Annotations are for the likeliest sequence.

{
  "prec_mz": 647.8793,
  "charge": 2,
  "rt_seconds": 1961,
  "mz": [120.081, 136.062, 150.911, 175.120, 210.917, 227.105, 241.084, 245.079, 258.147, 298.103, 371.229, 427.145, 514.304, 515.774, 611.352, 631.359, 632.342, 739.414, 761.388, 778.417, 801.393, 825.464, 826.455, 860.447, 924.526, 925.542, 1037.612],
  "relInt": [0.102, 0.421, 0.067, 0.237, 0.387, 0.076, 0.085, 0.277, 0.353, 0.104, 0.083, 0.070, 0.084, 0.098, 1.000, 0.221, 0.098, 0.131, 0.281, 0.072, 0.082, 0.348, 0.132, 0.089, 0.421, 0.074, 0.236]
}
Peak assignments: 258.147 is b3, 371.229 is b4, 825.464 is y7, 924.526 is y8, 1037.612 is y9
Peptide matches:
1. SGIIVTNNHVIK, probability 90%
Modifications: none; Chemical formula: C57H99N17O17; Theoretical neutral mass: 1293.7405 Da; Backbone bonds with an ion: 3 of 11; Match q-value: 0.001; Species: Brucella abortus; Order not fixed by the main ion series: S1-I3, T6-K12

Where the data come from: The sample originates from Brucella abortus. Sample conditions: strain: 104-M; material: cells. The digest was prepared with trypsin. The data come from Q Exactive.